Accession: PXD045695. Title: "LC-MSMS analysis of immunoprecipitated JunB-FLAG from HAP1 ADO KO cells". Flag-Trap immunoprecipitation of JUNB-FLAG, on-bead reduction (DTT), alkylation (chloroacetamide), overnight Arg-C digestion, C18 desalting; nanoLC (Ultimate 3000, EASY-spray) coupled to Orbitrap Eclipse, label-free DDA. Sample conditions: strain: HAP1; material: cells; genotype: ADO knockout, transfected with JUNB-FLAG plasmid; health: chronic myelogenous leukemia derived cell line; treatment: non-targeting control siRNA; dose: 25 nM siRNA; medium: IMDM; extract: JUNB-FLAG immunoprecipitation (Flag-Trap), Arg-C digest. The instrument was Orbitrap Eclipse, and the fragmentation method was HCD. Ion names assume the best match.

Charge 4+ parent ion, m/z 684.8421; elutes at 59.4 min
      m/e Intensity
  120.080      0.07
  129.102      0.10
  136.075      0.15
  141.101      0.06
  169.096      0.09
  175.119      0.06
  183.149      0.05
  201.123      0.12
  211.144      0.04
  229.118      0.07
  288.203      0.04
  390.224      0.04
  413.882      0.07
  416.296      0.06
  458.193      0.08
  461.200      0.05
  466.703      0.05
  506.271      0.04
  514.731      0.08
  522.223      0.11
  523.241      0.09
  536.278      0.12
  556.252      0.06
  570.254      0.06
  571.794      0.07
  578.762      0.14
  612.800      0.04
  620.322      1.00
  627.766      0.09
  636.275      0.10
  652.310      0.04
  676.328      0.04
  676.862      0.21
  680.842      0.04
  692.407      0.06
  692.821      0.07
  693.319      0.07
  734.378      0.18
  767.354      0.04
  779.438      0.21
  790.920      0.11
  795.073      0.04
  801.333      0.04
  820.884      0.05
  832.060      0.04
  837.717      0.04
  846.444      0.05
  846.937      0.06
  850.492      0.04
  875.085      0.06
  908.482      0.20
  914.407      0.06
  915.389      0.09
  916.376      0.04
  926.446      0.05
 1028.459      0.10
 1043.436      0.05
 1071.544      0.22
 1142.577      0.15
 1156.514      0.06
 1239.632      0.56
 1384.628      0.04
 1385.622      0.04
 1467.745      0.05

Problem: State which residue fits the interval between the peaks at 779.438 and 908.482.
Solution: With a residue mass of 129.043, glutamate (E) matches the gap of 129.044.

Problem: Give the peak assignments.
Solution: y1 (175.12) | y2 (288.20) | y3 (416.30) | y5 (692.41) | y6 (779.44) | y6²⁺ (390.22) | y7 (908.48) | y8 (1071.54) | y8²⁺ (536.28) | y9 (1142.58) | y9²⁺ (571.79) | y10 (1239.63) | y10²⁺ (620.32) | y10³⁺ (413.88) | y11²⁺ (676.86) | y12 (1467.75) | y12²⁺ (734.38) | y13²⁺ (790.92) | y22³⁺ (875.09) | b2 (211.14) | b5 (506.27) | b7 (767.35) | b9 (1028.46) | b9²⁺ (514.73) | b10 (1156.51) | b10²⁺ (578.76) | b12 (1384.63) | b12²⁺ (692.82) | b10-NH3²⁺ (570.25) | a2 (183.15) | int PA-CO (141.10) | int PA (169.10) | int LD-CO (201.12) | int LD (229.12) | int PAYE (461.20) | immonium F (120.08) | immonium Y (136.08) | b12²⁺+i (693.32) | b12+i (1385.62)

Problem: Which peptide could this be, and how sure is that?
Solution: LPSAHTC[Carbamidomethyl]FNQLDLPAYESFEKLR
Match confidence: 99%
Also possible: none in contention

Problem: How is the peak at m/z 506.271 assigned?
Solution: m/z 506.271 = b5; the first 5 residues (LPSAH), charge 1+.

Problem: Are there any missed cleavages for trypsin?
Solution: The sequence shows 1: after K21.